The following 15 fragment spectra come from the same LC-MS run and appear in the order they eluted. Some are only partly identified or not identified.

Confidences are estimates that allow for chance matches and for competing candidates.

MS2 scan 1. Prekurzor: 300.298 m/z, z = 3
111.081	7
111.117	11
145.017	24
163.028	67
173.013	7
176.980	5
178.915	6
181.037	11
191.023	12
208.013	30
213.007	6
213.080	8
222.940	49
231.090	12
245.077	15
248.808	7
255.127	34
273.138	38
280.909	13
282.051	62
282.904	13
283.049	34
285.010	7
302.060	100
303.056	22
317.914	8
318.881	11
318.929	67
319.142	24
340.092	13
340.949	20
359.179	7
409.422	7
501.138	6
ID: not identified
Precursor neutral mass: 897.872 Da

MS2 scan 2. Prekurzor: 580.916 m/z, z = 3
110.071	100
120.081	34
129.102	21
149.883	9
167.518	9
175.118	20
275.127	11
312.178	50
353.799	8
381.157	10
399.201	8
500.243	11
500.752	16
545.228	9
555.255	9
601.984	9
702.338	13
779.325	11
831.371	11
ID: IC(cam)HHSSGMEFQDHR
Confidence: 0.90
Precursor neutral mass: 1739.726 Da
Fragment annotation: 175.118 = y1 +R | 312.178 = y2 +H | 555.255 = y4 +QD | 702.338 = y5 +F | 831.371 = y6 +E | 779.325 = b7 | 545.228 = y9-17^2+ | 381.157 = b7-18^2+ | 275.127 = int(HH) | 110.071 = imm. H | 120.081 = imm. F

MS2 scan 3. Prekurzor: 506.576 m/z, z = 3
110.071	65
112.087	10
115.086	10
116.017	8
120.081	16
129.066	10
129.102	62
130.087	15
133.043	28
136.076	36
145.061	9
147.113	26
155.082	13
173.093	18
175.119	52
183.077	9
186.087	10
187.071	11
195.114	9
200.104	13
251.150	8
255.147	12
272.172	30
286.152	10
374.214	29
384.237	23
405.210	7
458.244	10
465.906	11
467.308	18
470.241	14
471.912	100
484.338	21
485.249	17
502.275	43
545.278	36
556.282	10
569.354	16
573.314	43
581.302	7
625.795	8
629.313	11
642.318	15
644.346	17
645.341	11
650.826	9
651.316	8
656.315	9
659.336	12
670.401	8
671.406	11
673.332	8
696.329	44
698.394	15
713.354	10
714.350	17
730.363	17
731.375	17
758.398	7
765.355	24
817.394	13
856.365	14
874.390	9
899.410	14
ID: EALREDC(cam)AAQAQR
Confidence: 0.98
Precursor neutral mass: 1516.706 Da
Fragment annotation: 175.119 = y1 +R | 374.214 = y3 +AQ | 502.275 = y4 +Q | 573.314 = y5 +A | 644.346 = y6 +A | 714.350 = b6 | 286.152 = y2-17 | 485.249 = y4-17 | 556.282 = y5-17 | 183.077 = b2-18 | 581.302 = b5-18 | 696.329 = b6-18 | 856.365 = b7-18 | 173.093 = a2 | 112.087 = imm. R-17 | 133.043 = imm. C(cam)

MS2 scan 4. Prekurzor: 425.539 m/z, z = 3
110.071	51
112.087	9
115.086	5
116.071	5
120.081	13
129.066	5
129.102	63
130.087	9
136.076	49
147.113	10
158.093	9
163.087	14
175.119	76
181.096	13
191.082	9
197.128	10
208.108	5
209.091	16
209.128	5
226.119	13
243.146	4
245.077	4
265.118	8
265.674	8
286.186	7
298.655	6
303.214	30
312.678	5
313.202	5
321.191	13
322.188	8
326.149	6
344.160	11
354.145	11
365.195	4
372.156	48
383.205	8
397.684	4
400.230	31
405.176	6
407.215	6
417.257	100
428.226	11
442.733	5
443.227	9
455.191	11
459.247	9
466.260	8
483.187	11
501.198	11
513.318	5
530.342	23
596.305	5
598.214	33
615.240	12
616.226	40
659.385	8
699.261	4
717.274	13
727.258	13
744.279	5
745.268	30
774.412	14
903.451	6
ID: QPYAHM(ox)NGGRK
Confidence: 0.35
Could also be: another sequence or form - 0.65
Precursor neutral mass: 1273.595 Da
Fragment annotation: 147.113 = y1 +K | 303.214 = y2 +R | 417.257 = y4 +GG | 226.119 = b2 +QP | 129.102 = y1-18 | 130.087 = y1-17 | 286.186 = y2-17 | 400.230 = y4-17 | 208.108 = b2-18 | 209.091 = b2-17 | 372.156 = b3-17 | 110.071 = imm. H | 112.087 = imm. R-17 | 136.076 = imm. Y

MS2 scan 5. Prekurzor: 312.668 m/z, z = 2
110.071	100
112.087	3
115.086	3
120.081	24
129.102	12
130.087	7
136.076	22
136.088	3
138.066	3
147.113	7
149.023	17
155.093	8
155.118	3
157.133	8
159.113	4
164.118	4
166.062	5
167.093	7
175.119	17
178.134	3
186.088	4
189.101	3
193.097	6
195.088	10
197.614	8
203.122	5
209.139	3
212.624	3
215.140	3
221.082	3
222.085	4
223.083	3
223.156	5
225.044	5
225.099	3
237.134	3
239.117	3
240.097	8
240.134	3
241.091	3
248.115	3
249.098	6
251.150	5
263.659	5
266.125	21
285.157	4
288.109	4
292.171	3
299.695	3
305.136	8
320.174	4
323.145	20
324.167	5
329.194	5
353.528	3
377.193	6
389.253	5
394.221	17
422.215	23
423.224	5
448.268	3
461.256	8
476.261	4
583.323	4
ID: not identified
Precursor neutral mass: 623.321 Da

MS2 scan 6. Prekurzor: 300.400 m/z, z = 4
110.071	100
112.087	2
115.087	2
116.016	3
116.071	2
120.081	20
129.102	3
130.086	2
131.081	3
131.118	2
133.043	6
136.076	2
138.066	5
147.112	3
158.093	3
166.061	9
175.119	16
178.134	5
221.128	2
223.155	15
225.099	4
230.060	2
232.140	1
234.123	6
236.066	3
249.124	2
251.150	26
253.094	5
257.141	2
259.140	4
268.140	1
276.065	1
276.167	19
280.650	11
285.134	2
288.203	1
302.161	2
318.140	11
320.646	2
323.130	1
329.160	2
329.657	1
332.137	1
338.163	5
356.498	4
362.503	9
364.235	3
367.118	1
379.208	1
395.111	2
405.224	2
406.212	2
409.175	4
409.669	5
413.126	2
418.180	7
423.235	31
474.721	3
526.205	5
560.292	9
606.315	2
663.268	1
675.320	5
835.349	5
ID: LHIC(cam)DHFTR
Confidence: 0.99
Precursor neutral mass: 1197.571 Da
Fragment annotation: 175.119 = y1 +R | 276.167 = y2 +T | 423.235 = y3 +F | 560.292 = y4 +H | 280.650 = y4^2+ | 675.320 = y5 +D | 338.163 = y5^2+ | 835.349 = y6 +C(cam) | 418.180 = y6^2+ | 474.721 = y7^2+ +I | 362.503 = y8^3+ +H | 251.150 = b2 +LH | 364.235 = b3 +I | 158.093 = y1-17 | 259.140 = y2-17 | 405.224 = y3-18 | 406.212 = y3-17 | 329.160 = y5-18^2+ | 409.175 = y6-18^2+ | 409.669 = y6-17^2+ | 223.155 = a2 | 221.128 = int(FT-28) | 225.099 = int(DH-28) | 249.124 = int(FT) | 253.094 = int(DH) | 257.141 = int(HF-28) | 276.065 = int(C(cam)D) | 285.134 = int(HF) | 413.126 = int(C(cam)DH) | 526.205 = int(HIC(cam)D) | 110.071 = imm. H | 112.087 = imm. R-17 | 120.081 = imm. F | 133.043 = imm. C(cam)

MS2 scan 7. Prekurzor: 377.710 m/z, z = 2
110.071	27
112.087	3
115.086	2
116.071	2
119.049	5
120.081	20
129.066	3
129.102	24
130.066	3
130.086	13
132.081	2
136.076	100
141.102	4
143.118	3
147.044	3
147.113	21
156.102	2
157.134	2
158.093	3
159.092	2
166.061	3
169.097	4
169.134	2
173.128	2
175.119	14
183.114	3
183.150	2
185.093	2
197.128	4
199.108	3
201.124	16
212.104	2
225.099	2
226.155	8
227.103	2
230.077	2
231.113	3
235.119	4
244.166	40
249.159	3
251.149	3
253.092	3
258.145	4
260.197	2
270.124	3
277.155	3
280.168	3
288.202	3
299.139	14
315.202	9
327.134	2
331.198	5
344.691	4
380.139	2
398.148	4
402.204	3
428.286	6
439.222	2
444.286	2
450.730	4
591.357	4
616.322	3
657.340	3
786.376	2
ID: unknown
Precursor neutral mass: 753.405 Da

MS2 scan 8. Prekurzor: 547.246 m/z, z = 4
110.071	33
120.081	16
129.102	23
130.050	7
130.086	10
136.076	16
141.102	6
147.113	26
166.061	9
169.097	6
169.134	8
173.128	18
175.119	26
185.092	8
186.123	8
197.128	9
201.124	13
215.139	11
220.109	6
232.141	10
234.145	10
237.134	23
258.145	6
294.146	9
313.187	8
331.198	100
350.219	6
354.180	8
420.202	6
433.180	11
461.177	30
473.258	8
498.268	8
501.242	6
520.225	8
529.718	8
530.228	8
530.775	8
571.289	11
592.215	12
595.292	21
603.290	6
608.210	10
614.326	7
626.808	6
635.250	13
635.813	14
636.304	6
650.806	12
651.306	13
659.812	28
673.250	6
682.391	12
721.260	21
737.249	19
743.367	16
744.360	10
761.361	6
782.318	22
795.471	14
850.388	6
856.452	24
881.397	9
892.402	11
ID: EPDHM(ox)ELEEDRAGQLNMR
Confidence: 0.90
Precursor neutral mass: 2184.955 Da
Fragment annotation: 175.119 = y1 +R | 420.202 = y3 +NM | 473.258 = y8^2+ | 530.775 = y9^2+ +D | 354.180 = y9^3+ | 595.292 = y10^2+ +E | 659.812 = y11^2+ +E | 650.806 = y11-18^2+ | 461.177 = b4-18 | 608.210 = b5-18 | 737.249 = b6-18 | 110.071 = imm. H | 651.306 = y11-18^2+ isotope
Another precursor seems to contribute: VHIEIGPDGR, charge 2, m/z 546.79; its peaks: 232.141 = y2 | 237.134 = b2 | 350.219 = b3 | 501.242 = y5 | 614.326 = y6 | 743.367 = y7 | 856.452 = y8

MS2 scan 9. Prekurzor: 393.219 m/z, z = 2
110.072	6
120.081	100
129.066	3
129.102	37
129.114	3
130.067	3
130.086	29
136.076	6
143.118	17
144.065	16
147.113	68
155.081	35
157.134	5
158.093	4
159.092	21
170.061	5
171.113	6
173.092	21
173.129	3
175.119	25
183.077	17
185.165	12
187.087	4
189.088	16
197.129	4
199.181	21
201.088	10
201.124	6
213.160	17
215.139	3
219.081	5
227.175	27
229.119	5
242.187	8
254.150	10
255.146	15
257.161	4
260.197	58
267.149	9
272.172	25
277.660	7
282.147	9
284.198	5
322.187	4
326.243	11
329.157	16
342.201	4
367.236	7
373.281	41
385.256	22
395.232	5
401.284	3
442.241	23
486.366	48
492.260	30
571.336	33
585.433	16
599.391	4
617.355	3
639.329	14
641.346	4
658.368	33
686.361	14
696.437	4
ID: no reliable match
Precursor neutral mass: 784.423 Da

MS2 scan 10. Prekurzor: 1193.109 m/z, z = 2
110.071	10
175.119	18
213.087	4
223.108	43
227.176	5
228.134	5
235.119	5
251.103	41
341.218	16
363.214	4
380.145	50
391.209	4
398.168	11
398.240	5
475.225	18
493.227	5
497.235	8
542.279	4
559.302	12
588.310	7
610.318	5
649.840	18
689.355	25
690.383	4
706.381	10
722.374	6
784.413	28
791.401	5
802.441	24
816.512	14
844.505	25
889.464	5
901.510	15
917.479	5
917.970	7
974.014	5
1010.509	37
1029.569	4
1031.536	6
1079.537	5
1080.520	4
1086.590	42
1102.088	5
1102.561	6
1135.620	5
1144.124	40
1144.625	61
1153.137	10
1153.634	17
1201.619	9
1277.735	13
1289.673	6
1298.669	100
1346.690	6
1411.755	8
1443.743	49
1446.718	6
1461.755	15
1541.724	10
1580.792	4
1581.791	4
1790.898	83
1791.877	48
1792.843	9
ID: none found
Precursor neutral mass: 2384.203 Da

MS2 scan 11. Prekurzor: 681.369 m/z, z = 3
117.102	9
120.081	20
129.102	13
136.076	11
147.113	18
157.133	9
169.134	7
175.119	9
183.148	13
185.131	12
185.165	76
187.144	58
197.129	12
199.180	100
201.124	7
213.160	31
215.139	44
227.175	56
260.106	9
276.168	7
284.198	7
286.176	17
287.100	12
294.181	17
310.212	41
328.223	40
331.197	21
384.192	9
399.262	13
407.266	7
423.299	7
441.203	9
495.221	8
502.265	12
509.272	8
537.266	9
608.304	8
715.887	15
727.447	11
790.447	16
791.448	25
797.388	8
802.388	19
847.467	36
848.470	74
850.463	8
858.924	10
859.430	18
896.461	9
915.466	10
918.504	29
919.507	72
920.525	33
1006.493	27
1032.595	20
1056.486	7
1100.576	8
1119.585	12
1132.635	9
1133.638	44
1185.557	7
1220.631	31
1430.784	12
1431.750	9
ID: TIQTLGSWGSLSKSKSSFK
Confidence: 0.50
Could also be: another sequence or form - 0.50
Precursor neutral mass: 2041.085 Da
Fragment annotation: 147.113 = y1 +K | 294.181 = y2 +F | 850.463 = y16^2+ | 215.139 = b2 +TI | 129.102 = y1-18 | 276.168 = y2-18 | 197.129 = b2-18 | 187.144 = a2 | 120.081 = imm. F
Another precursor seems to contribute: IITLAGPTNAIFK, charge 2, m/z 679.91; its peaks: 227.175 = b2 | 328.223 = b3 | 407.266 = y3 | 790.447 = y7 | 847.467 = y8 | 918.504 = y9 | 1132.635 = y11

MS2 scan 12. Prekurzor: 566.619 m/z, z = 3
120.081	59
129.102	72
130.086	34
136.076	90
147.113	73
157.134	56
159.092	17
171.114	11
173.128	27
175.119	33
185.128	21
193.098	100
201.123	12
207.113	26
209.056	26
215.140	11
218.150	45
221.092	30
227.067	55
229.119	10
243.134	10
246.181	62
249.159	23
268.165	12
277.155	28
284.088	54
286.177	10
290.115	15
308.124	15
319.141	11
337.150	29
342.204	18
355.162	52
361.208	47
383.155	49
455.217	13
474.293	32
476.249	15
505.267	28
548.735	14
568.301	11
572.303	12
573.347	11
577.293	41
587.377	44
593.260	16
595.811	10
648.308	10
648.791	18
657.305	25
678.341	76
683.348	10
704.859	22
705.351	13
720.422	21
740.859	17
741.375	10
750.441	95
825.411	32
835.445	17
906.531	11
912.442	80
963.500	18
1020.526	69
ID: unidentified
Precursor neutral mass: 1696.835 Da
Seems to contain ions of: GYSFTTTAER, charge 2, m/z 566.77; its peaks: 175.119 = y1 | 221.092 = b2 | 308.124 = b3 | 476.249 = y4 | 577.293 = y5 | 678.341 = y6 | 825.411 = y7 | 912.442 = y8

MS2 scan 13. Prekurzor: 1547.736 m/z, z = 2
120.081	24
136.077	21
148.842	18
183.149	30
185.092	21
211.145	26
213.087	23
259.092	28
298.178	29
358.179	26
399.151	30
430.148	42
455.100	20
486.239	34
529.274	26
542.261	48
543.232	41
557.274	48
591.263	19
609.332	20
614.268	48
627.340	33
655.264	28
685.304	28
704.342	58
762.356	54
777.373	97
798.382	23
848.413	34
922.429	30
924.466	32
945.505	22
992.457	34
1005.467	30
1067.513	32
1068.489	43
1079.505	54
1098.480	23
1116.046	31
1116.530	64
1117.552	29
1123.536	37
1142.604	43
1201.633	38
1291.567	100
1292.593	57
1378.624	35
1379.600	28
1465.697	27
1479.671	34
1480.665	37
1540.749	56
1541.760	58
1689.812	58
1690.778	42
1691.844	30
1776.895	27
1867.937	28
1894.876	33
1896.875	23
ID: none found
Precursor neutral mass: 3093.457 Da

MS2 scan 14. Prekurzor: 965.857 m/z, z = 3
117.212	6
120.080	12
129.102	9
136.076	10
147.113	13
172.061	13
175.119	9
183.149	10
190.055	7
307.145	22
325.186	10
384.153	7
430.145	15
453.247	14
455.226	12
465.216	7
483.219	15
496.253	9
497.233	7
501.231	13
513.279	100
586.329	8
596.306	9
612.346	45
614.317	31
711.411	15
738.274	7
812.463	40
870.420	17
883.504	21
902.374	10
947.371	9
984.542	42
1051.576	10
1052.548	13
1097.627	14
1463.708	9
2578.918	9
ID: unknown
Precursor neutral mass: 2894.549 Da
Seems to contain ions of: VGSAADIPINISETDLSLLTATVVPPSGR, charge 3, m/z 965.19; its peaks: 175.119 = y1 | 501.231 = b6 | 513.279 = y5 | 612.346 = y6 | 614.317 = b7 | 711.411 = y7 | 812.463 = y8 | 883.504 = y9 | 984.542 = y10 | 1051.576 = b11 | 1097.627 = y11

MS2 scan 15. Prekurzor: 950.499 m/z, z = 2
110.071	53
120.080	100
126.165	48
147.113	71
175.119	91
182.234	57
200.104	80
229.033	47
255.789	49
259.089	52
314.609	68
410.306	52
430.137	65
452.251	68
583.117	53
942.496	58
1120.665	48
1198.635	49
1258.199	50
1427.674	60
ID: unidentified
Precursor neutral mass: 1898.983 Da

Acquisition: The specimen is from Homo sapiens. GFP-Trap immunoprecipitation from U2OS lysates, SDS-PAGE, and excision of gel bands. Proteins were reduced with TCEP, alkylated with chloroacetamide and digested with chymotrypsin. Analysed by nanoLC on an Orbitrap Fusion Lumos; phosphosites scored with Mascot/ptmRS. The sample: strain: U2OS; material: cells; genotype: TMEM55B wild type-GFP expression (adenovirus); treatment: sodium arsenite; dose: 300 µM; time: 2 h; extract: GFP pull-down, gel band, chymotrypsin digest. Fragmentation: HCD; instrument: Orbitrap Fusion Lumos.